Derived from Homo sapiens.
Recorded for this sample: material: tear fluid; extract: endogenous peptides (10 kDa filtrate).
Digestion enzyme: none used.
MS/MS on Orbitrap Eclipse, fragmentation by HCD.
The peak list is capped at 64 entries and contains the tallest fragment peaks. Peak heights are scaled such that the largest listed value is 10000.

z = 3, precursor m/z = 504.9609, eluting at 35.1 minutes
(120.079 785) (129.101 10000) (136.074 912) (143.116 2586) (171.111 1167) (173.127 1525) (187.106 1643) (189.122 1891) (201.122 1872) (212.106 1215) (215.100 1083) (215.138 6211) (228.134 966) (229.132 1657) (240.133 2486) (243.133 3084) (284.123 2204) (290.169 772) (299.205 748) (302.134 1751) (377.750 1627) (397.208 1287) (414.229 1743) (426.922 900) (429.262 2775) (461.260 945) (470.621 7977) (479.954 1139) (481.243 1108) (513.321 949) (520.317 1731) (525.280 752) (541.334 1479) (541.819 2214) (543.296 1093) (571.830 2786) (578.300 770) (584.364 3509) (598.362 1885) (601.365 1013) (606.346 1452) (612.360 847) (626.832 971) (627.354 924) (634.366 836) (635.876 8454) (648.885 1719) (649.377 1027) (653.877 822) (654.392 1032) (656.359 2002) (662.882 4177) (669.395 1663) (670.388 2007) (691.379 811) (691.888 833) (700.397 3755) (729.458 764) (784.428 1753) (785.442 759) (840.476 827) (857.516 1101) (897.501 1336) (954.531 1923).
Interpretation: LEKGLDGAKKAVGGLG [very high, 99%]
Mods: none; Molecular formula: C66H117N19O21; Calculated monoisotopic mass: 1511.8671 Da; Precursor error: -4.1 ppm; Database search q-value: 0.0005; From protein: Dermcidin (DCD, P81605); Position in protein: 66-81; Neutral mass: 1511.861 Da
Explained peaks: y2-H2O at 171.11, y2 at 189.12, a2 at 215.14, y3-H2O at 228.13, b2 at 243.13, internal-KGL at 299.21, y10++ at 429.26, b5 at 541.33, y13++ at 571.83, y7 at 601.37, y14-NH3++ at 627.35, b13++ at 634.37, y14++ at 635.88, b14-H2O++ at 653.88, b6 at 656.36, b14++ at 662.88, y15-NH3++ at 691.89, y15++ at 700.40, y8 at 729.46, b8 at 784.43, y10 at 857.52, y11-H2O at 954.53